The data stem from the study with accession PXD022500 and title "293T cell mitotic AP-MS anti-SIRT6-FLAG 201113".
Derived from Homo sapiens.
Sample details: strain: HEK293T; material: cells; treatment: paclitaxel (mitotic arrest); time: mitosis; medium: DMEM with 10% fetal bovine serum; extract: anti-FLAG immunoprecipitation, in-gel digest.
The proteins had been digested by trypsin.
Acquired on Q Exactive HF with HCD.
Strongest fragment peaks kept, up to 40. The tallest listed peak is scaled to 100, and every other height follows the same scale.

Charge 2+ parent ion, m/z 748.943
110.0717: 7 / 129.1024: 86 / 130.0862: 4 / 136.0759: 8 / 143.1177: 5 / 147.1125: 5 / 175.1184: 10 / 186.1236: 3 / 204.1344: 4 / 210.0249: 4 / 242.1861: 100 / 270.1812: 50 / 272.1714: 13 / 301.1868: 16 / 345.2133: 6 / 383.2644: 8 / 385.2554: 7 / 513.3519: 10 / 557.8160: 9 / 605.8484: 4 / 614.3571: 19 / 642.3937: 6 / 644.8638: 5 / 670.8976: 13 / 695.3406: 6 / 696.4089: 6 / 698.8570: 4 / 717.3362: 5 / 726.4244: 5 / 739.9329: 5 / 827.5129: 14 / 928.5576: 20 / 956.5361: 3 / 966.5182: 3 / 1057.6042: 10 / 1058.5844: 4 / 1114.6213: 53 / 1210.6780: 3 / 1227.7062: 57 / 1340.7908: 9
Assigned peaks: y1 175.1184 | y2 272.1714 | y3 385.2554 | y4 513.3519 | y5 642.3937 | y7 827.5129 | y8 928.5576 | y9 1057.6042 | y10 1114.6213 | y10++ 557.8160 | y11 1227.7062 | y11++ 614.3571 | y12 1340.7908 | y12++ 670.8976 | b2 270.1812 | b3 383.2644 | y11-NH3 1210.6780 | y11-NH3++ 605.8484 | b9-H2O 966.5182 | a1 129.1024 | a2 242.1861 | prec-H2O++ 739.9329 | int GK 186.1236
Match: [Carbamidomethyl]-VLLGETGKEKLPR [80%]
Neutral mass: 1495.871 Da